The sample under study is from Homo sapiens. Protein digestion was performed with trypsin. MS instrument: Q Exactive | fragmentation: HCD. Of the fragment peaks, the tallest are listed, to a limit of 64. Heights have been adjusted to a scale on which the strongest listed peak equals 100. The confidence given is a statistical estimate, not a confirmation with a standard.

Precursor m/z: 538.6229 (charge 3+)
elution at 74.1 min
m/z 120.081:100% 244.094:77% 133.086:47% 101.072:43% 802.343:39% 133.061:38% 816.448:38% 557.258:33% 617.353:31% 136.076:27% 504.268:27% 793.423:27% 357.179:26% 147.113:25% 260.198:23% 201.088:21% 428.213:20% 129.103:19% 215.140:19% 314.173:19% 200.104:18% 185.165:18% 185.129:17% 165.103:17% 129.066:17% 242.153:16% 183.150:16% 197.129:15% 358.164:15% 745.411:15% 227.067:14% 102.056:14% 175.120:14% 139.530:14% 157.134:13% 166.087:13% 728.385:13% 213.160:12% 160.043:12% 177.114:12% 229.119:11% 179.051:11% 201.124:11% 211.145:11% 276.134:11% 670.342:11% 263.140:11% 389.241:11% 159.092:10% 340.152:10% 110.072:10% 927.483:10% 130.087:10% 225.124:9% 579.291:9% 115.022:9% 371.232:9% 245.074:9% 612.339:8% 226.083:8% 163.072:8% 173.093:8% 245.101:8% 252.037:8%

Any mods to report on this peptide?
No modifications to list.

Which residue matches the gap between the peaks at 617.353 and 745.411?
The residue mass of glutamine (Q) is 128.059, which matches the gap of 128.058.

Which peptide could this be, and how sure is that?
DQIAELQAQIDELK
Estimated confidence: 0.99

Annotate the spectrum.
{"101.072": "imm(Q)", "102.056": "imm(E)", "129.103": "y(1)-H2O", "130.087": "y(1)-NH3", "147.113": "y(1)", "226.083": "b(2)-H2O", "227.067": "b(2)-NH3", "244.094": "b(2)", "260.198": "y(2)", "314.173": "int(IAE)", "340.152": "b(3)-NH3", "357.179": "b(3)", "358.164": "int(IDE)", "371.232": "y(3)-H2O", "389.241": "y(3)", "428.213": "b(4)", "504.268": "y(4)", "557.258": "b(5)", "617.353": "y(5)", "670.342": "b(6)", "728.385": "y(6)-NH3", "745.411": "y(6)", "816.448": "y(7)", "927.483": "y(8)-NH3"}